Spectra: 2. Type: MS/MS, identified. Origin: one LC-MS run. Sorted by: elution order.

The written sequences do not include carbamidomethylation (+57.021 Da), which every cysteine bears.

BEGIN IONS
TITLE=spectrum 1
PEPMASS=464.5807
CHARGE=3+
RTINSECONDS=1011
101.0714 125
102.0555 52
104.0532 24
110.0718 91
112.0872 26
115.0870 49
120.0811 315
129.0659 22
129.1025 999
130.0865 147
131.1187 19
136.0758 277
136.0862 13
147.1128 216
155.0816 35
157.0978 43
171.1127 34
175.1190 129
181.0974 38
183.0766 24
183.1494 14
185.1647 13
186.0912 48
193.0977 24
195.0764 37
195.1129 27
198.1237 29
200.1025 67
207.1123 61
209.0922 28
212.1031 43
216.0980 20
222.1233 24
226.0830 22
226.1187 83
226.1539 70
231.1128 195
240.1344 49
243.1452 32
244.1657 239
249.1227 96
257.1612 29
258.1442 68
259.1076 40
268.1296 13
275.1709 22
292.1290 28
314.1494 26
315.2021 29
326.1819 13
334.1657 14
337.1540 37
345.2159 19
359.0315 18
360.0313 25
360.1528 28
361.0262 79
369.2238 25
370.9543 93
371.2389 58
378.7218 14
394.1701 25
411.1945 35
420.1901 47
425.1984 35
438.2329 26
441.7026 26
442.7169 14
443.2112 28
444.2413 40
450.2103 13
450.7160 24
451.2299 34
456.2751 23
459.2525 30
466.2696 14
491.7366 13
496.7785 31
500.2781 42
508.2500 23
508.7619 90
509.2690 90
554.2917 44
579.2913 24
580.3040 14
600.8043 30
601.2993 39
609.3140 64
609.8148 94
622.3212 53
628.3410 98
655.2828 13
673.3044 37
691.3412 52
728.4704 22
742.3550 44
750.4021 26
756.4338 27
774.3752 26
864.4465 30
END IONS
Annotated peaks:
mz,ion
147.1128,y1
244.1657,y2
345.2159,y3
459.2525,y4
622.3212,y5
750.4021,y6
864.4465,y7
496.7785,y8²⁺
554.2917,y9²⁺
157.0978,b1
130.0865,y1-NH3
226.1539,y2-H2O
609.3140,y10-H2O²⁺
609.8148,y10-NH3²⁺
268.1296,b2-NH3
129.1025,a1
257.1612,a2
371.2389,int. KNK
101.0714,Imm-Q
136.0758,Imm-Y
Candidate: [Carbamyl]-IQDKNKYNTPK (99%)
Molecular formula: C60H98N18O20; Monoisotopic mass: 1390.7205 Da; Error: -0.1 ppm

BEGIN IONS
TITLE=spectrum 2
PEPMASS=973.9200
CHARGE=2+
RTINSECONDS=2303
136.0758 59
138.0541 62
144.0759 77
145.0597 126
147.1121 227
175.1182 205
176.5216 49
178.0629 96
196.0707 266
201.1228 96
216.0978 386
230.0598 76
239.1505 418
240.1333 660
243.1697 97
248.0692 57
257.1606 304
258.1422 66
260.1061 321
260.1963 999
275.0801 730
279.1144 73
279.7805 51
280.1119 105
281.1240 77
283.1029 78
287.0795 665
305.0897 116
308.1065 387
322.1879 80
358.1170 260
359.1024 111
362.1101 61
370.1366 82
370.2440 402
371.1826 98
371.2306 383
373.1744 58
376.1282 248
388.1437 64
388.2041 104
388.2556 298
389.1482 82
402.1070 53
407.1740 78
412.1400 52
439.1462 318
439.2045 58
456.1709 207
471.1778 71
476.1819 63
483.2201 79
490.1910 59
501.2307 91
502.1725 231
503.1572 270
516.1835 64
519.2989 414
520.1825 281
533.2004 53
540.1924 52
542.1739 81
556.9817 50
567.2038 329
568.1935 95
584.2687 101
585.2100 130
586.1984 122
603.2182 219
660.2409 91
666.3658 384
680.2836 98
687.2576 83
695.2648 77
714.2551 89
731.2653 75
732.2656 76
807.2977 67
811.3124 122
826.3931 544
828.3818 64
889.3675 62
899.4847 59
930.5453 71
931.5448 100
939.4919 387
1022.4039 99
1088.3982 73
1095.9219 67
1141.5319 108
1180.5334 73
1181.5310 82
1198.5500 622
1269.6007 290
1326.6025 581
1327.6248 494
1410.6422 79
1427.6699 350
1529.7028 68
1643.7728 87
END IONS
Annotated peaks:
mz,ion
260.1963,y2
388.2556,y3
519.2989,y4
666.3658,y5
826.3931,y6
939.4919,y7
1141.5319,y9
1198.5500,y10
1269.6007,y11
1326.6025,y12
1427.6699,y13
145.0597,b2
305.0897,b3
520.1825,b5
243.1697,y2-NH3
370.2440,y3-H2O
371.2306,y3-NH3
1180.5334,y10-H2O
1181.5310,y10-NH3
1410.6422,y13-NH3
287.0795,b3-H2O
402.1070,b4-NH3
502.1725,b5-H2O
503.1572,b5-NH3
603.2182,b6-H2O
660.2409,b7-H2O
731.2653,b8-H2O
732.2656,b8-NH3
216.0978,int. NT
230.0598,int. SC-H2O
248.0692,int. SC
257.1606,int. QK
260.1061,int. MQ
275.0801,int. CN
279.1144,int. FM
280.1119,int. CF-CO
308.1065,int. CF
358.1170,int. CNT-H2O
362.1101,int. SCN
373.1744,int. GSDI
376.1282,int. CNT
388.2041,int. MQK
389.1482,int. DIC
407.1740,int. FMQ
439.1462,int. CFM
476.1819,int. SDIC
567.2038,int. CFMQ
Candidate: GSCNTTGAGSDICFMQKI (99%)
Molecular formula: C78H127N23O29S3; Monoisotopic mass: 1945.8332 Da; Error: -4.0 ppm

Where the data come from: The sample originates from Homo sapiens. Experimental condition: material: lung tissue; clinical group: lung squamous cell carcinoma tumor; method: label-free LC-MS/MS, Q Exactive, basic reversed-phase fractionation; fraction: bRPLC fraction 03. Tandem mass spectra were obtained by HCD.